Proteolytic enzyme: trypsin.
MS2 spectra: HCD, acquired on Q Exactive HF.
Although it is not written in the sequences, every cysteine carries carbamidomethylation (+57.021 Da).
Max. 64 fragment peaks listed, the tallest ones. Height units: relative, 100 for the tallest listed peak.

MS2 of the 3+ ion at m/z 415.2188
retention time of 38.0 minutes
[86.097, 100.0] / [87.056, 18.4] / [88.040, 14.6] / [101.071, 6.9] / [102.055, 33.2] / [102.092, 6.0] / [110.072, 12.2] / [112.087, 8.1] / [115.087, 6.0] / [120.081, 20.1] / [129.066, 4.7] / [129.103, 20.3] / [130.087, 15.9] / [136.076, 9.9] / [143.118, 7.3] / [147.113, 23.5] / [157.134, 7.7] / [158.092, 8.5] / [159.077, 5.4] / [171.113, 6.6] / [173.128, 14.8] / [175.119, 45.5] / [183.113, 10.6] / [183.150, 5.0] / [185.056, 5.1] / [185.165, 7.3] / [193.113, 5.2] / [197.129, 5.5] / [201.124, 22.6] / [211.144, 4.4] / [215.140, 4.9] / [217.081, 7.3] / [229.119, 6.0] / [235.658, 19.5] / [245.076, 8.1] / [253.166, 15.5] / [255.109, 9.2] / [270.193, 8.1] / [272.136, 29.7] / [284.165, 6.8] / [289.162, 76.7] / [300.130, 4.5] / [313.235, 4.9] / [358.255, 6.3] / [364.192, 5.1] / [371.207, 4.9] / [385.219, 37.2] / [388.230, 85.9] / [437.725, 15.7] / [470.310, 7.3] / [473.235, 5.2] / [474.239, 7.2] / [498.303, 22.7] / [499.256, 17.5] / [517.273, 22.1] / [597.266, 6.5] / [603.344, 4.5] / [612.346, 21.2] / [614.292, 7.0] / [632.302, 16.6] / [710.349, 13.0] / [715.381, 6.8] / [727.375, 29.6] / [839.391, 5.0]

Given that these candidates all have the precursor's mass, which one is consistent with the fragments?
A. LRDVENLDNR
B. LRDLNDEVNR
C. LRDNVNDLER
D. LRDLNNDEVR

LRDLNDEVNR, option B. A count of matched b and y ions gives 8 for A, 12 for B, 5 for C and 7 for D.

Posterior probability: 99%
Interpreted peaks: 86.097 is imm L/I; 87.056 is imm N; 88.040 is imm D; 102.055 is imm E; 112.087 is imm R-17; 158.092 is y1-17; 175.119 is y1; 193.113 is b3^2; 201.124 is internal DL-28; 217.081 is internal DE-28; 229.119 is internal DL; 245.076 is internal DE; 253.166 is b2-17; 270.193 is b2; 272.136 is y2-17; 289.162 is y2; 364.192 is b6^2; 371.207 is y3-17; 385.219 is b3; 388.230 is y3; 470.310 is a4; 498.303 is b4; 517.273 is y4; 612.346 is b5; 614.292 is y5-18; 632.302 is y5; 710.349 is b6-17; 727.375 is b6; 839.391 is b7-17